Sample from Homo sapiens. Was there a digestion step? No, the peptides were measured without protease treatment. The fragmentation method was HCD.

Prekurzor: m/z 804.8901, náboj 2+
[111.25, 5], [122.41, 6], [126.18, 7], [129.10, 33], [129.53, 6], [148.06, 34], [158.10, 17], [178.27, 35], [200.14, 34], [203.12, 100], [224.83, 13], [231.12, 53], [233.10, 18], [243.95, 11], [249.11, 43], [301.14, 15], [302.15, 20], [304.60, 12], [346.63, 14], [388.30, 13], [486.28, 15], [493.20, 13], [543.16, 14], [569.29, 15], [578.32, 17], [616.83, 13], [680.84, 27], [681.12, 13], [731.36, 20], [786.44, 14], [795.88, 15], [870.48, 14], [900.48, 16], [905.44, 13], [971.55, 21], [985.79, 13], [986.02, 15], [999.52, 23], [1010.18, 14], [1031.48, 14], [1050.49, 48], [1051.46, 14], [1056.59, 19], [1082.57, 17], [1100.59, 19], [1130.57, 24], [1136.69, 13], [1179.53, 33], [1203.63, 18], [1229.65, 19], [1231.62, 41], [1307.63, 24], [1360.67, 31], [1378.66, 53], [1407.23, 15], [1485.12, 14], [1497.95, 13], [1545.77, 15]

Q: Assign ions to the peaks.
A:
- y1, 148.06
- internal AK, 200.14
- a2, 203.12
- b2, 231.12
- internal TM, 233.10
- y2, 249.11
- b3, 302.15
- b12++, 680.84
- b13++, 731.36
- b7, 786.44
- precursor-H2O++, 795.88
- b8, 900.48
- y9, 1050.49
- b10-H2O, 1082.57
- b10, 1100.59
- y10, 1179.53
- a11, 1203.63
- b11, 1231.62
- y11, 1307.63
- b12, 1360.67
- y12, 1378.66

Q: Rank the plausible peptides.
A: MVAKEARNVTMETE
Reliability: confident